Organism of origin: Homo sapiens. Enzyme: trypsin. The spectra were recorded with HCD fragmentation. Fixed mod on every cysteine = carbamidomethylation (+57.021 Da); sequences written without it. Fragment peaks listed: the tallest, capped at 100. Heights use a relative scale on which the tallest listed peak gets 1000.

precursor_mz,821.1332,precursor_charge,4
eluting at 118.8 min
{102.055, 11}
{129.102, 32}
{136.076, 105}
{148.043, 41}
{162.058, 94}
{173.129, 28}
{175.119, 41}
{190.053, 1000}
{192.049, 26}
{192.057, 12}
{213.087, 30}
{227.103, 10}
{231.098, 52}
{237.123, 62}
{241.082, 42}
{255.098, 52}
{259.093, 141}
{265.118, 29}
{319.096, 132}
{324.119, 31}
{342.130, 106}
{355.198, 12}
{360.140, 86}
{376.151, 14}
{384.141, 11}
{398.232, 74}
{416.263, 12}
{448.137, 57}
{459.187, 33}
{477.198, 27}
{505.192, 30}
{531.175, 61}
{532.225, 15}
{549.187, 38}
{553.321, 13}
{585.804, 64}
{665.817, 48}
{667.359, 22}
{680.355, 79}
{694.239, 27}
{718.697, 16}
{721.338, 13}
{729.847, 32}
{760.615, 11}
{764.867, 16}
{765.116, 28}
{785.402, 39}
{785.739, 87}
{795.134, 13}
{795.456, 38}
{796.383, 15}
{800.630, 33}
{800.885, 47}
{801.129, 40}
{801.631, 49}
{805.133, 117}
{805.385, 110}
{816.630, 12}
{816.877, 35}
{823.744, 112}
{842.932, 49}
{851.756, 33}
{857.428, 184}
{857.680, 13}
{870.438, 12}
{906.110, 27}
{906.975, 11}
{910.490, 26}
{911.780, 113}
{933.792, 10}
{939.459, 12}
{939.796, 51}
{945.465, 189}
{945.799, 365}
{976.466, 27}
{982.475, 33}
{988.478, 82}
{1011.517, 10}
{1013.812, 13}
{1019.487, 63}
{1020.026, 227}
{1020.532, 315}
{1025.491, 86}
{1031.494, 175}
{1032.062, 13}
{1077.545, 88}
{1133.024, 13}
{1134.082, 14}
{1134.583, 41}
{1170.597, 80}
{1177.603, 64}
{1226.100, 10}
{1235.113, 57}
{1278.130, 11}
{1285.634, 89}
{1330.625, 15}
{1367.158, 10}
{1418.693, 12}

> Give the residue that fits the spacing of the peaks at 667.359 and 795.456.
Delta = 128.097; match: lysine (K) (residue mass 128.095).

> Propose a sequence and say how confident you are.
[+42.0106]-M[+15.9949]EETYTDSLDPEKLLQCPYDKNHQIR, 0.99

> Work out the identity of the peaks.
190.05 = b1 | 945.80 = y23^3+ M+1 | 1020.53 = y16^2+ M+1 | 1020.03 = y16^2+ | 945.47 = y23^3+ | 857.43 = y21^3+ | 1031.49 = y25^3+ | 259.09 = internal EE | 319.10 = b2 | 805.13 = prec-64^4+ | 911.78 = y22^3+ | 823.74 = y20^3+ | 805.39 = prec-64^4+ M+1 | 342.13 = internal DPE | 136.08 = imm. Y | 162.06 = a1 | 1285.63 = y21^2+ | 1077.55 = y17^2+ | 785.74 = y19^3+ M+1 | 360.14 = internal EET | 988.48 = y24^3+ | 1170.60 = y9 | 680.36 = y16^3+ | 398.23 = y6^2+ | 585.80 = y9^2+ | 1177.60 = y19^2+ | 237.12 = internal TY-28 | 531.18 = b4-18 | 1235.11 = y20^2+ | 448.14 = b3 | 231.10 = internal ET | 255.10 = b2-64 | 842.93 = y13^2+ | 665.82 = y10^2+ | 241.08 = internal EE-18 | 175.12 = y1 | 785.40 = y19^3+ | 795.46 = y6 | 549.19 = b4 | 816.88 = prec-17^4+ | 729.85 = y11^2+ | 324.12 = internal DPE-18 | 213.09 = internal DP | 265.12 = internal TY | 694.24 = b5-18 | 910.49 = y7 | 667.36 = y5 | 718.70 = y17^3+ | 1330.63 = y10 | 376.15 = internal PYD | 1134.08 = y18^2+ | 553.32 = y4 | 721.34 = y11-17^2+ | 816.63 = prec-18^4+ | 355.20 = internal PEK | 416.26 = y3 | 384.14 = b3-64 | 102.06 = imm. E | 906.98 = y14^2+ | 1367.16 = y22^2+ | 1011.52 = y16-17^2+ | 227.10 = internal PE | 1226.10 = y20-18^2+

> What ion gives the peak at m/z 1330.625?
m/z 1330.625 is y10: the last 10 residues (CPYDKNHQIR), charge 1+.